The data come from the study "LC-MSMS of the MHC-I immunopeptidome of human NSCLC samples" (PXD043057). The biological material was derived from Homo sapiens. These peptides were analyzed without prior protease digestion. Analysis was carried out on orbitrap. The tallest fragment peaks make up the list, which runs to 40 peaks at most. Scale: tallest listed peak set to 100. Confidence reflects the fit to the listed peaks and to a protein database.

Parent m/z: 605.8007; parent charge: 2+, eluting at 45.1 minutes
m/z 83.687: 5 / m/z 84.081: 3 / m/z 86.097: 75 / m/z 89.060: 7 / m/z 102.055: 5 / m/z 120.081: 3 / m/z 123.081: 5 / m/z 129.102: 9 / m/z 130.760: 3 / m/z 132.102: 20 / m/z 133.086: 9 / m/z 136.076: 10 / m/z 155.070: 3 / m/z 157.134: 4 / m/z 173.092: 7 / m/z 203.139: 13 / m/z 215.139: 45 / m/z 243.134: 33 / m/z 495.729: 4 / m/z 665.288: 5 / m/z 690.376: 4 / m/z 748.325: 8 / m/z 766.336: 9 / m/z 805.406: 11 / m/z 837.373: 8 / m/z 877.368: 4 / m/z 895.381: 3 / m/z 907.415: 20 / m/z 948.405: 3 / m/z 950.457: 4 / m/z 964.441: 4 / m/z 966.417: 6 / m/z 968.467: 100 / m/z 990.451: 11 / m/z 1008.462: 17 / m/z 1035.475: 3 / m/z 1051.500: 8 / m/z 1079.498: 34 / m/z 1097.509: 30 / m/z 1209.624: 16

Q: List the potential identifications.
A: IEYDRTETAI
ID confidence: firm
Next best: none

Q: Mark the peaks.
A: 968.467 [y8] | 86.097 [imm(L/I)] | 215.139 [a2] | 1079.498 [b9] | 243.134 [b2] | 1097.509 [y9] | 907.415 [b7] | 132.102 [y1] | 1008.462 [b8] | 203.139 [y2] | 990.451 [b8-H2O] | 805.406 [y7] | 136.076 [imm(Y)] | 1051.500 [a9] | 173.092 [internal TA] | 102.055 [imm(E)] | 950.457 [y8-H2O] | 690.376 [y6] | 495.729 [b8-H2O++]

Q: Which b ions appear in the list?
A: b2, b7, b8 and b9.

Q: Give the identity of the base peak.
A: Assignment for m/z 968.467: y8, i.e. the last 8 residues (YDRTETAI), charge 1+.

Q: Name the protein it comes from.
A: Copine-2 (CPNE2, Q96FN4), residues 59 to 68.